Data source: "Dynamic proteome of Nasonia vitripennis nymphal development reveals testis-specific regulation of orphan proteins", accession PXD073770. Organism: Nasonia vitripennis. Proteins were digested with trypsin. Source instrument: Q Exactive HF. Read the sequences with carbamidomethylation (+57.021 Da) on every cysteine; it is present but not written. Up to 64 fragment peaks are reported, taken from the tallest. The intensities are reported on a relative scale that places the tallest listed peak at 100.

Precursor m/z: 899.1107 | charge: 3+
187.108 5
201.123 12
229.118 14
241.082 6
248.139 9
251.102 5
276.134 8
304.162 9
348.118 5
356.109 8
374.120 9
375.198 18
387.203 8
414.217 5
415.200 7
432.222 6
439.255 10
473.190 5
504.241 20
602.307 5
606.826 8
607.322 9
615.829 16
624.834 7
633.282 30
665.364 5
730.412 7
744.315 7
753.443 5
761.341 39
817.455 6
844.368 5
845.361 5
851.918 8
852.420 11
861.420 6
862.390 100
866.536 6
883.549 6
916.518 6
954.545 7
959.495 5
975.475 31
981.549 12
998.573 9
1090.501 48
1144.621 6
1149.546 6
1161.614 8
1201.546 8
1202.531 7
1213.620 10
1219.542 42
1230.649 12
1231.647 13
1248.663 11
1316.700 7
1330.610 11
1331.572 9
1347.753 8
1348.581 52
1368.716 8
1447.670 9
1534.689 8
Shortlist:
#1 QFGVKPILDYSVEEDITQEEAER, 0.99
Mods: none | Chemical formula: C118H183N29O43 | Calculated mass: 2694.3025 Da | Mass error: +2.9 ppm | Intensity explained: 76% | Bonds covered: 16 of 22 | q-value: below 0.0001 | Neutral mass: 2694.310 Da | Order not fixed by the main ion series: Q1-F2, G3-V4, K5-L8, E22-R23
Matched peaks:
187.108 5 internal SV
201.123 12 internal LD-CO
229.118 14 internal LD
241.082 6 none
248.139 9 a2+
251.102 5 internal YS
276.134 8 b2+
304.162 9 y2+
348.118 5 none
356.109 8 internal EED-H2O
374.120 9 internal EED
375.198 18 y3+
387.203 8 none
414.217 5 b4-H2O+
415.200 7 b4-NH3+
432.222 6 b4+
439.255 10 internal PILD
473.190 5 internal VEED
504.241 20 y4+
602.307 5 none
606.826 8 none
607.322 9 none
615.829 16 b11-H2O++
624.834 7 b11++
633.282 30 y5+
665.364 5 b12-H2O++
730.412 7 none
744.315 7 y6-NH3+
753.443 5 none
761.341 39 y6+
817.455 6 none
844.368 5 none
845.361 5 y7-NH3+
851.918 8 b15-H2O++
852.420 11 b15-H2O++ isotope
861.420 6 none
862.390 100 y7+
866.536 6 none
883.549 6 b8+
916.518 6 none
954.545 7 none
959.495 5 none
975.475 31 y8+
981.549 12 b9-NH3+
998.573 9 b9+
1090.501 48 y9+
1144.621 6 none
1149.546 6 none
1161.614 8 none
1201.546 8 none
1202.531 7 none
1213.620 10 none
1219.542 42 y10+
1230.649 12 b11-H2O+
1231.647 13 b11-H2O+ isotope
1248.663 11 b11+
1316.700 7 none
1330.610 11 none
1331.572 9 none
1347.753 8 none
1348.581 52 y11+
1368.716 8 none
1447.670 9 none
1534.689 8 y13+